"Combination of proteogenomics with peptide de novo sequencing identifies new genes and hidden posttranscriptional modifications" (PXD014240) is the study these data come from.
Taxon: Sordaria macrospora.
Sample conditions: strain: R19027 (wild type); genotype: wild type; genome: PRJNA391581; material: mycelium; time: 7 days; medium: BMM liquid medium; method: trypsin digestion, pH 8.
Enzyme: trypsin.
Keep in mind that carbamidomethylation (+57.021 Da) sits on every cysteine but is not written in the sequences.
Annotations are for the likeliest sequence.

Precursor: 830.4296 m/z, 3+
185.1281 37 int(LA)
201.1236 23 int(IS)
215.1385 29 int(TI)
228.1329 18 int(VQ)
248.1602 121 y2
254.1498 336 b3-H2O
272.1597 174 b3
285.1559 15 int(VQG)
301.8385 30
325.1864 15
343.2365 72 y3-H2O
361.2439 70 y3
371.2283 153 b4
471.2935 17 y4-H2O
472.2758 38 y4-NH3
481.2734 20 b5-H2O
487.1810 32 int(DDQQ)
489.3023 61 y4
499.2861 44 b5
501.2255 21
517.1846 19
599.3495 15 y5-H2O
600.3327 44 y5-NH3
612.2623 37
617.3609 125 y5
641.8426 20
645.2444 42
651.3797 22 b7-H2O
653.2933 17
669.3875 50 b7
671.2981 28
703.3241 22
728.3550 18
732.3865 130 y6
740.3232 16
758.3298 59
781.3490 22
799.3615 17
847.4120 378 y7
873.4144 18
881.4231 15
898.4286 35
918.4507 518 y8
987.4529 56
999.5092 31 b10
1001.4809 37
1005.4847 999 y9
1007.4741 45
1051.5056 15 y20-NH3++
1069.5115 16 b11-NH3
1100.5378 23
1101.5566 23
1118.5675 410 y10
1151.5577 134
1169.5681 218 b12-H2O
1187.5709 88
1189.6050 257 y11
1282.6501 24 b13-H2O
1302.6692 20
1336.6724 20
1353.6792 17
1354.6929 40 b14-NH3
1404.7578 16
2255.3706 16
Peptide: GTIVQGLNDTSTLAISADDQQLTK
Chance of being right: 99%
Close rivals: none in contention
PTMs: none; Molecular formula: C104H177N29O41; Mass error: +0.5 ppm; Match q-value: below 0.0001; From protein: Sulfite reductase [NADPH] subunit beta (SMACR_07163, A0A8S8ZTY8); Precursor neutral mass: 2488.267 Da; Order not fixed by the main ion series: G1-I3, G6-L7, N8-T10, S11-L13, T23-K24